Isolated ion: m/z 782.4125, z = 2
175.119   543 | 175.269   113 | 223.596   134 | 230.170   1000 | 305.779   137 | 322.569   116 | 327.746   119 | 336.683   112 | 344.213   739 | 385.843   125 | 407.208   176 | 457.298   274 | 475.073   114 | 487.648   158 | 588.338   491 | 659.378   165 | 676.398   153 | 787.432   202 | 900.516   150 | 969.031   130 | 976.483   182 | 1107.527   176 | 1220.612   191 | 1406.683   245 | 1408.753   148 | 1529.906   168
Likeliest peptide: (tmt)-NLMAQLQETMR
Assignment confidence: confident, 99%
Formula: C62[13C]4H115N18[15N]O20S2 | Calculated monoisotopic mass: 1562.8112 Da | Cleavages seen: 8 of 10 | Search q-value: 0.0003 | Organism: Homo sapiens
Annotation: y1 (175.119) | cleaved tag (230.170) | b1 (344.213) | y3 (407.208) | b2 (457.298) | b3 (588.338) | b4 (659.378) | b5 (787.432) | b6 (900.516) | y8 (976.483) | y9 (1107.527) | y10 (1220.612)

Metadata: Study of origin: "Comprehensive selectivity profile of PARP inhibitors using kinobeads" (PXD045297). The sample originates from Homo sapiens. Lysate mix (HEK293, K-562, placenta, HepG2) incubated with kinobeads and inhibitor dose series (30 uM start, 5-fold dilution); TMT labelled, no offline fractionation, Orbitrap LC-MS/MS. Conditions of this sample: material: lysate mix of HEK293, K-562, HepG2 cells and placenta; method: kinobeads pull-down, TMT labelled. The peptides come from proteins digested with trypsin.